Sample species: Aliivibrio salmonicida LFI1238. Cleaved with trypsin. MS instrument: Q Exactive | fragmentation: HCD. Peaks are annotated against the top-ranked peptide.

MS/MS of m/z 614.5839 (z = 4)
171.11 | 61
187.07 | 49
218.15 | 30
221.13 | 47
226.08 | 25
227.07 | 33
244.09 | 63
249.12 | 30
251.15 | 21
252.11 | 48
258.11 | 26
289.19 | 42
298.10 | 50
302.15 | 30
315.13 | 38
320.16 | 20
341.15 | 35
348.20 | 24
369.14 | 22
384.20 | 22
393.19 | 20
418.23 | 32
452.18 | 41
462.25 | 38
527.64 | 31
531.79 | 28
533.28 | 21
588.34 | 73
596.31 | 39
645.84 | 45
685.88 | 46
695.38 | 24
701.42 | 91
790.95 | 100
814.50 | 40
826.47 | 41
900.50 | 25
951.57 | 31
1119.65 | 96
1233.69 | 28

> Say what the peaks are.
218.15	y2
289.19	y3
418.23	y4
588.34	y6
701.42	y7
814.50	y8
951.57	y9
1119.65	y11
1233.69	y12
685.88	y13^2+
790.95	y15^2+
527.64	y15^3+
826.47	y16^2+
171.11	b2
187.07	int DA
221.13	int TF-CO
244.09	int QD
249.12	int TF
251.15	int LH
252.11	int HN
258.11	int DAA
302.15	int ATF-H2O
315.13	int QDA
320.16	int ATF
348.20	int PLH
462.25	int PLHN

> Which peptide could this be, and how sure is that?
GIQDAATFAPLHNPAHIIGIEAAK (confidence 99%)

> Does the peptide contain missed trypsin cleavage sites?
No missed sites.

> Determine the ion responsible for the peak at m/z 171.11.
At m/z 171.11: b2, corresponding to the first 2 residues (GI), charge 1+.

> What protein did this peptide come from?
Acetate kinase (ackA, B6EI59), residues 110 to 133.